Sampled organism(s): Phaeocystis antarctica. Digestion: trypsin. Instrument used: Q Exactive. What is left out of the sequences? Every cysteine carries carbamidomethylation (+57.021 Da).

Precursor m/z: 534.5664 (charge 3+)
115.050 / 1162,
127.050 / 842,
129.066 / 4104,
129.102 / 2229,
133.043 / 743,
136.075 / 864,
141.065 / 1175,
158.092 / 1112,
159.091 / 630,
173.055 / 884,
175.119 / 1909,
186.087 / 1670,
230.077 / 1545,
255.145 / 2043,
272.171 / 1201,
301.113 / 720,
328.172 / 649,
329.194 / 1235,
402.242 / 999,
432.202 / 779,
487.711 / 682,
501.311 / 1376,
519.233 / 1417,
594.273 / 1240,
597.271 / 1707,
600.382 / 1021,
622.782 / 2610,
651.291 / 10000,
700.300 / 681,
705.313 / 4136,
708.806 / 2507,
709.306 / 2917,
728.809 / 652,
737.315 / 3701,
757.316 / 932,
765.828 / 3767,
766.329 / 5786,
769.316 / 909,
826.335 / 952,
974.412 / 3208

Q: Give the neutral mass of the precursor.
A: Evaluating 3 × (m/z − 1.00728) gives 1600.677 Da.

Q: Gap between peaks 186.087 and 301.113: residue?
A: Observed difference: 115.026. Matching residue: aspartate (D). Residue mass: 115.027.

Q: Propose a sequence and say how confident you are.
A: AGGDGGGRPGDWSCPR 99%

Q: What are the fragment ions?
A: 115.050: internal-GG; 129.066: b2; 133.043: immonium C(cam); 158.092: a3; 159.091: immonium W; 173.055: internal-GD; 175.119: y1; 186.087: b3; 230.077: internal-GGD; 255.145: y2-NH3; 272.171: y2; 301.113: b4; 328.172: internal-GGGR; 432.202: y3; 487.711: y8 2+; 519.233: y4; 594.273: y10 2+; 622.782: y11 2+; 651.291: y12 2+; 705.313: y5; 708.806: y13 2+; 709.306: y13 2+ isotope; 728.809: y14-NH3 2+; 737.315: y14 2+; 757.316: y15-NH3 2+; 765.828: y15 2+; 766.329: y15 2+ isotope; 974.412: y8

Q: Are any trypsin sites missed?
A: It has none.

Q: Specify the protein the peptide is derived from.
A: RRM domain-containing protein (PANT1444_LOCUS16000, A0A7S0F5R5), residues 119 to 134.

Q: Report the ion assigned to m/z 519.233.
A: The ion y4 accounts for m/z 519.233: the last 4 residues (SCPR), charge 1+.